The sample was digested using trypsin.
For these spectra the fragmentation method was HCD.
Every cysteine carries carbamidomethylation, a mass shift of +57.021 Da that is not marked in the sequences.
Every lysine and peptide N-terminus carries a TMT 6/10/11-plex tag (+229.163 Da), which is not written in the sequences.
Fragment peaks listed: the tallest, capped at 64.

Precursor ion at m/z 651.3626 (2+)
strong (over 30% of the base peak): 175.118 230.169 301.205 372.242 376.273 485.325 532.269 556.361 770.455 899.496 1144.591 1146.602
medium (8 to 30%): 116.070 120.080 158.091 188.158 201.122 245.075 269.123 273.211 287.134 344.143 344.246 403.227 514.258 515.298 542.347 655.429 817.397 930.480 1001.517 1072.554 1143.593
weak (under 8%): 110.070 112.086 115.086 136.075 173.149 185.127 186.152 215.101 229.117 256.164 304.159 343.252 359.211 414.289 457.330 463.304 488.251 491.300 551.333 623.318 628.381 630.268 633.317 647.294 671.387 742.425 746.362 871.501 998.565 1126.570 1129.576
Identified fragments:
230.17  tag ion
175.12  y(1)
770.46  b(6)
532.27  y(4)
556.36  b(4)
899.50  b(7)
372.24  b(2)
301.21  b(1)
485.33  b(3)
273.21  a(1)
1001.52  y(9)
655.43  b(5)
403.23  y(3)
817.40  y(7)
930.48  y(8)
158.09  y(1)-NH3
287.13  y(2)-NH3
245.08  internal DE
514.26  y(4)-H2O
201.12  internal EV-CO
344.14  internal VDE
344.25  a(2)
229.12  internal EV
871.50  a(7)
256.16  internal ALA
746.36  y(6)
112.09  immonium R-NH3
998.57  b(8)
457.33  a(3)
304.16  y(2)
630.27  y(5)-NH3
215.10  internal VD
185.13  internal AL
647.29  y(5)
Possible sequences:
  AALAVDEVER (confident)
Modifications: only the fixed ones; Molecular formula: C53[13C]4H97N14[15N]O19; Precursor mass error: -6.4 ppm; Share of listed intensity explained: 68%; Cleavages seen: 9 of 9; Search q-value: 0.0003; Precursor neutral mass: 1300.711 Da